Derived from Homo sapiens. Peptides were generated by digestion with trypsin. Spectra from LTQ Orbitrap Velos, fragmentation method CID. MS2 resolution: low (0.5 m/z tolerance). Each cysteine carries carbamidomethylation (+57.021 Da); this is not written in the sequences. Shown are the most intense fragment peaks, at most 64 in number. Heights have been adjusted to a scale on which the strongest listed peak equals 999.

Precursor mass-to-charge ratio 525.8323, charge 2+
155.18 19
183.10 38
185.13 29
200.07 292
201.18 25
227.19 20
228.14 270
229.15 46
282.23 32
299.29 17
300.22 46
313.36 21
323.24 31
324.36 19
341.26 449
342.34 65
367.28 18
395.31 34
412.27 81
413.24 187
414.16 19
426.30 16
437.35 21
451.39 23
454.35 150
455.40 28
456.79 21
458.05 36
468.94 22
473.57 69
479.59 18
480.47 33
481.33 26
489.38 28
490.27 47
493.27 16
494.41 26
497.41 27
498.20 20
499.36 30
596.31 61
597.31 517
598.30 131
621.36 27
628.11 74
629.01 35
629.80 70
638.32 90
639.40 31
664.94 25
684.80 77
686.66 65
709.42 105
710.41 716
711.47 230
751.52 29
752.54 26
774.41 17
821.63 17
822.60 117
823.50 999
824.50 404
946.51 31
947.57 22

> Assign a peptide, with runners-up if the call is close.
1) NIIIALIDR[+10.0083] [0.99]

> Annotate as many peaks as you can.
y1 (185.13) | a2 (200.07) | b2 (228.14) | y2-H2O (282.23) | y2 (300.22) | a3 (313.36) | b3-H2O (323.24) | b3 (341.26) | y3-H2O (395.31) | y7++ (412.27) | y3 (413.24) | y3 13C (414.16) | b4-NH3 (437.35) | b4 (454.35) | b4 13C (455.40) | y8++ (468.94) | y5 (597.31) | y5 13C (598.30) | b6-NH3 (621.36) | b6 (638.32) | b6 13C (639.40) | y6 (710.41) | y6 13C (711.47) | b7 (751.52) | y7 (823.50) | y7 13C (824.50)

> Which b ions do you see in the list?
b2, b3, b4, b6 and b7.

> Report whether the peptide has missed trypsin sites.
No.